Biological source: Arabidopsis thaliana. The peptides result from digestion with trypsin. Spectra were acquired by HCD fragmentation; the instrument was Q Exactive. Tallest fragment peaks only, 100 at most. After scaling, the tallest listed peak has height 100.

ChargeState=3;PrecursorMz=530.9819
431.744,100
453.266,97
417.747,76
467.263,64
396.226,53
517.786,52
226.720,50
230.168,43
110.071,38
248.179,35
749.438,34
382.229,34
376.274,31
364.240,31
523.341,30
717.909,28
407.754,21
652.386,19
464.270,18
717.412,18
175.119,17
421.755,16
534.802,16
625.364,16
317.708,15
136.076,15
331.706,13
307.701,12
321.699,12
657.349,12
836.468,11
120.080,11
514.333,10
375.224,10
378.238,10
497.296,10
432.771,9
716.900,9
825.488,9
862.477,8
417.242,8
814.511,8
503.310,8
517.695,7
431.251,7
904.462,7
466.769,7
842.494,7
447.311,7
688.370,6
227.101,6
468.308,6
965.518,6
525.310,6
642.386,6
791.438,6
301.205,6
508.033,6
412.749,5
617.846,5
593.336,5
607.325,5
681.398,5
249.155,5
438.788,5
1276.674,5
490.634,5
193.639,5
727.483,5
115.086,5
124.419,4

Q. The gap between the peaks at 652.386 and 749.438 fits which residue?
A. Taking the difference yields 97.052, in agreement with proline (P), residue mass 97.053.

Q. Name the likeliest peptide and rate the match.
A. [TMT6plex]-RQQLSPEFK[TMT6plex] - almost certain

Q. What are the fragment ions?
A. {"tag ion": 230.168, "y4+": 749.438, "y1+": 376.274, "y2+": 523.341, "y3+": 652.386, "b5++": 421.755, "b7++": 534.802, "b3-NH3+": 625.364, "b3++": 321.699, "y5+": 836.468, "imm. F": 120.080, "b2+": 514.333, "y4++": 375.224, "b4++": 378.238, "b2-NH3+": 497.296, "a5+": 814.511, "y6-NH3++": 466.769, "b5+": 842.494, "precursor-NH3+++": 525.310, "b3+": 642.386, "b5-H2O++": 412.749, "b2-NH3++": 249.155, "b1++": 193.639}